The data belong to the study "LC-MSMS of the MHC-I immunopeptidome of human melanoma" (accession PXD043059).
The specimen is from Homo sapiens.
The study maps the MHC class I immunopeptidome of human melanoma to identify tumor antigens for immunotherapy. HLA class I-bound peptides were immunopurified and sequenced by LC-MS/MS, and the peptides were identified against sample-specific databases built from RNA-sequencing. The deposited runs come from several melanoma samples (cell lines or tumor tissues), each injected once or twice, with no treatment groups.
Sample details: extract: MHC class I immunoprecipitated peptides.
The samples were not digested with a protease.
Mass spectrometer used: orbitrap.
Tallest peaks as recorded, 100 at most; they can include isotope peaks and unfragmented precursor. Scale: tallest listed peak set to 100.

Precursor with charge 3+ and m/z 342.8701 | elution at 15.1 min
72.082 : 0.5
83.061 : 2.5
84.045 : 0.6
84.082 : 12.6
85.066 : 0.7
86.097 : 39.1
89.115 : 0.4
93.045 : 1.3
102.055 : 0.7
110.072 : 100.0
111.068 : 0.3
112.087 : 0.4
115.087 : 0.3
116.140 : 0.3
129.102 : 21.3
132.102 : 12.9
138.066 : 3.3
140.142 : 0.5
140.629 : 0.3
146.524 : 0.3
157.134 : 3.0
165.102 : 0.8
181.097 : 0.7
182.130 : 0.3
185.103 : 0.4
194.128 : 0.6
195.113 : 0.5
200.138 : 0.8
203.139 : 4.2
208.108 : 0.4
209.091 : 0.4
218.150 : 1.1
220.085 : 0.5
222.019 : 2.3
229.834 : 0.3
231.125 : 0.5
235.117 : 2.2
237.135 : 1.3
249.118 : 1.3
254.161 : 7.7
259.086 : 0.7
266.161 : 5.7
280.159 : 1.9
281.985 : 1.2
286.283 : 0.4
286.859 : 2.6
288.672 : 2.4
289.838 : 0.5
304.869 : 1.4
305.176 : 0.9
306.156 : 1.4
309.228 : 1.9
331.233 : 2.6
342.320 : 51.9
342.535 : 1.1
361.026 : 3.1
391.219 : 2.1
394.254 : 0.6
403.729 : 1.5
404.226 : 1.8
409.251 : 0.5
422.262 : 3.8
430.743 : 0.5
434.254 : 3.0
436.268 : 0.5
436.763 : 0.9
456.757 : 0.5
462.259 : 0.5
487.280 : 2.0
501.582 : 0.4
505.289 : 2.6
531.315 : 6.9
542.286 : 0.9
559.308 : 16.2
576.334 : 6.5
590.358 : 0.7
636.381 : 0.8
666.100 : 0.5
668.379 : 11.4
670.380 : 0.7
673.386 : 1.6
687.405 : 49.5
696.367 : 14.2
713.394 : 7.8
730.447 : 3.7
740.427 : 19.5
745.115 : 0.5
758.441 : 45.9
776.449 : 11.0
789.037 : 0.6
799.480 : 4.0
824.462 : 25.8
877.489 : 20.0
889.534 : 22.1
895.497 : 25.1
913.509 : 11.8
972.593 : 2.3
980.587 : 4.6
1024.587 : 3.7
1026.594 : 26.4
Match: HPRPAHKAI
Estimated confidence: confident, 99%
Competing matches: none close
Mods: none; Chemical formula: C46H75N17O10; Calculated mass: 1025.5883 Da; Matched intensity: 61%; Bonds covered: 7 of 8; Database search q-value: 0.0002; Protein match: Leucine-zipper-like transcriptional regulator 1 (LZTR1, Q8N653); Observed mass: 1025.588 Da
Ion assignments: y1 at 132.102 | y2 at 203.139 | y3 at 331.233 | y6 at 636.381 | y8 at 889.534 | b2 at 235.117 | b3 at 391.219 | b5 at 559.308 | b5++ at 280.159 | b6 at 696.367 | b7 at 824.462 | b8 at 895.497 | y8-NH3++ at 436.763 | b5-NH3 at 542.286 | b7-H2O++ at 403.729 | b7-NH3++ at 404.226 | b8-H2O at 877.489 | a5 at 531.315 | prec at 1026.594 | int. KA at 200.138 | int. PR at 254.161 | int. HK at 266.161 | int. PAH at 306.156 | int. RPAH at 462.259 | int. PAHKA at 505.289 | int. PRPAHK at 687.405 | imm(K-NH3) at 84.082 | imm(L/I) at 86.097 | imm(H) at 110.072 | imm(R-NH3) at 112.087